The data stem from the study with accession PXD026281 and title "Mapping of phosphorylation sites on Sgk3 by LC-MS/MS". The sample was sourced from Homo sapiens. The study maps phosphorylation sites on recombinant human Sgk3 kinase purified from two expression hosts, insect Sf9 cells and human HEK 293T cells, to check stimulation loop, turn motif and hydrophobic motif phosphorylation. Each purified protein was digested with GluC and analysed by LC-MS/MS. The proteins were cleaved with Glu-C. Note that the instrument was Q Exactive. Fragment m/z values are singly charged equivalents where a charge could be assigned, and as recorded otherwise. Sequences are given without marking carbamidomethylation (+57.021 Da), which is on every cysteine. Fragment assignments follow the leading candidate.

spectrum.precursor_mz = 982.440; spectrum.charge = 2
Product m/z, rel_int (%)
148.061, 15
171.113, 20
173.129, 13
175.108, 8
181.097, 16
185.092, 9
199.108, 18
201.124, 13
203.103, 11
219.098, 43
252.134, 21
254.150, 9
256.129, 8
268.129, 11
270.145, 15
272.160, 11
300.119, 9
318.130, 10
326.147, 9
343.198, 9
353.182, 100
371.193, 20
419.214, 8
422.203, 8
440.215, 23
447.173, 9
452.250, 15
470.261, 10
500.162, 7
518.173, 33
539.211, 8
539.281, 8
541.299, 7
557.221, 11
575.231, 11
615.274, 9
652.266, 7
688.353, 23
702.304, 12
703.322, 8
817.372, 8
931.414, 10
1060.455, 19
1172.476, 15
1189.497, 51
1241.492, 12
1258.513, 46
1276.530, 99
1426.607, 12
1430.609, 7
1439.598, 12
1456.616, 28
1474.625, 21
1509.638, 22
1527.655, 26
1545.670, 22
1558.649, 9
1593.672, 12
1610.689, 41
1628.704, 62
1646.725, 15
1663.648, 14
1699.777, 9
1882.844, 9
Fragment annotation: 148.06 (y1), 171.11 (internal VA), 173.13 (internal TV-CO), 175.11 (a2), 181.10 (internal PT-H2O), 185.09 (b2-H2O), 199.11 (internal PT), 201.12 (internal TV), 203.10 (b2), 219.10 (y2), 252.13 (internal PTA-H2O), 254.15 (internal ATV-H2O), 270.15 (internal PTA), 272.16 (internal ATV), 300.12 (b3-H2O), 318.13 (b3), 343.20 (internal ATVA), 371.19 (internal PTAT), 419.21 (y4), 447.17 (b4), 470.26 (internal PTATV), 541.30 (internal PTATVA), 557.22 (b6-H2O), 575.23 (b6), 688.35 (y7), 703.32 (b7), 817.37 (b8), 931.41 (b9), 1060.46 (b10), 1172.48 (b11-NH3), 1189.50 (b11), 1258.51 (b12-H2O), 1276.53 (b12), 1456.62 (b14-H2O), 1474.63 (b14), 1527.66 (b15-H2O), 1545.67 (b15), 1628.70 (b16-H2O), 1646.73 (b16)
Call: TTDEGAKNNEESPTATVAE
ID confidence: near certain
Molecular formula: C78H126N22O37 | Matched intensity: 65% | Cleavages seen: 15 of 18 | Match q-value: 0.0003 | Taxon: Homo sapiens | Observed mass: 1962.865 Da